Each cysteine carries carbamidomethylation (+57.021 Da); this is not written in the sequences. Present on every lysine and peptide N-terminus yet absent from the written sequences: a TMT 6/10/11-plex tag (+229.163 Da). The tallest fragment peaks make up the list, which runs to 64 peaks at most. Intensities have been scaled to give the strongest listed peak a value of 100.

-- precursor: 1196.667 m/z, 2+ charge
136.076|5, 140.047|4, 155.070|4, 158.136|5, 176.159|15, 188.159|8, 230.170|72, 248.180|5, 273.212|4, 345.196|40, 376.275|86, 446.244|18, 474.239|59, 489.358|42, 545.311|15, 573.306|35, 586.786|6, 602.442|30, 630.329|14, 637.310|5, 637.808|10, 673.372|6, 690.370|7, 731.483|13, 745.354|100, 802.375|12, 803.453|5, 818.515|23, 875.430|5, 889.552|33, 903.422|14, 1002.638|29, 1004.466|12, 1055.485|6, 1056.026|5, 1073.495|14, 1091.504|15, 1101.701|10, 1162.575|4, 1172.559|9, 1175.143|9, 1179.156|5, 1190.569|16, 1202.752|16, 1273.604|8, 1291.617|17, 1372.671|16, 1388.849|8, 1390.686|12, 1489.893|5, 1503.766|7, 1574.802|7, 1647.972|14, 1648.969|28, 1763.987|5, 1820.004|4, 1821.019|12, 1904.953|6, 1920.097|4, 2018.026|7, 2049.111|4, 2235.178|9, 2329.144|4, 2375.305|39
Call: DEVGDGTTSVTVLASELLK
P(correct): 0.99
Other contenders: n/a
Elemental formula: C98[13C]8H180N22[15N]2O37
Intensity explained: 78%
Cleavages seen: 18 of 18
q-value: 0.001
Protein: T-complex protein 1 subunit beta (NEMVEDRAFT_v1g124119, A7SMT4)
Residues: 67-85
Species: Nematostella vectensis
Interpreted peaks:
cleaved tag	230.170
b1	345.196
y1	376.275
a2	446.244
b2	474.239
y2	489.358
a3	545.311
b3	573.306
y3	602.442
b4	630.329
y4	731.483
b5	745.354
b6	802.375
y5	818.515
a7	875.430
y6	889.552
b7	903.422
y7	1002.638
b8	1004.466
b9-18	1073.495
b9	1091.504
y8	1101.701
a10	1162.575
b10-18	1172.559
b10	1190.569
y9	1202.752
b11-18	1273.604
b11	1291.617
b12-18	1372.671
y11	1388.849
b12	1390.686
y12	1489.893
b13	1503.766
b14	1574.802
y14	1647.972
y16	1820.004

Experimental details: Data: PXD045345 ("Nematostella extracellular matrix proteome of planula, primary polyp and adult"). This one is from Nematostella vectensis. Conditions of this sample: material: decellularized mesoglea (extracellular matrix). The protease used was trypsin. Instrument used: Q Exactive.